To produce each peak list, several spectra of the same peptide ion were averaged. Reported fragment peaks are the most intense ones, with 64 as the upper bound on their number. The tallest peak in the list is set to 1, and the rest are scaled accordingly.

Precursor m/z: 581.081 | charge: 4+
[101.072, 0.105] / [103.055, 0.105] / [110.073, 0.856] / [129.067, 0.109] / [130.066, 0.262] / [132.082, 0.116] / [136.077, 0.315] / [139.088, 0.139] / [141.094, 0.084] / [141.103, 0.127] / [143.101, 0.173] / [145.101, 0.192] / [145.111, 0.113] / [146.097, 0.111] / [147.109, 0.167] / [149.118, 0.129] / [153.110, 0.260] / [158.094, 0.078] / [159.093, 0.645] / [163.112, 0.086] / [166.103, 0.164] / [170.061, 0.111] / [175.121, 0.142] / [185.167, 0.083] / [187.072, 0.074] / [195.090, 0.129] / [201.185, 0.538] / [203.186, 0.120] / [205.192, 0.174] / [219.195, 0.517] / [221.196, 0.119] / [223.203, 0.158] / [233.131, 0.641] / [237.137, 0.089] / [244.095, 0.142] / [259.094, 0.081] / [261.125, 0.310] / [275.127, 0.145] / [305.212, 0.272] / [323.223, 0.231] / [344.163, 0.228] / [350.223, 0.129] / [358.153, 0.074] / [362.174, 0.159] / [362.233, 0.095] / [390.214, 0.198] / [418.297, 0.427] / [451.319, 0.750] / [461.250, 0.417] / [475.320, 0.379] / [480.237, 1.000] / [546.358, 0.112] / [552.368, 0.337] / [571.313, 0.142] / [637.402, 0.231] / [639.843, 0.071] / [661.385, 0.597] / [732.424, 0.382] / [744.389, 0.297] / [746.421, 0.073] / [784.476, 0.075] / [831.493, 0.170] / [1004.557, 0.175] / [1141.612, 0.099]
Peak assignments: y1+ = 451.32; y2+ = 637.40; y3+ = 784.48; y5+ = 1004.56; y6+ = 1141.61; y6++ = 571.31; y7++ = 639.84; b1+ = 418.30; b2+ = 475.32; b3+ = 546.36; b4+ = 661.39; b5+ = 732.42; b6+ = 831.49; internal GAD = 244.10; internal IVH = 350.22; internal HGY = 358.15; Imm-H = 110.07; Imm-Y = 136.08; Imm-W = 159.09; intact tag = 305.21
Peptide call: (+304.21)-LGADAVIVHHGYFWK(+304.21) (firm)
Matched intensity: 40%; Organism: Escherichia coli

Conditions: The material is from Escherichia coli. Dissociation method: HCD.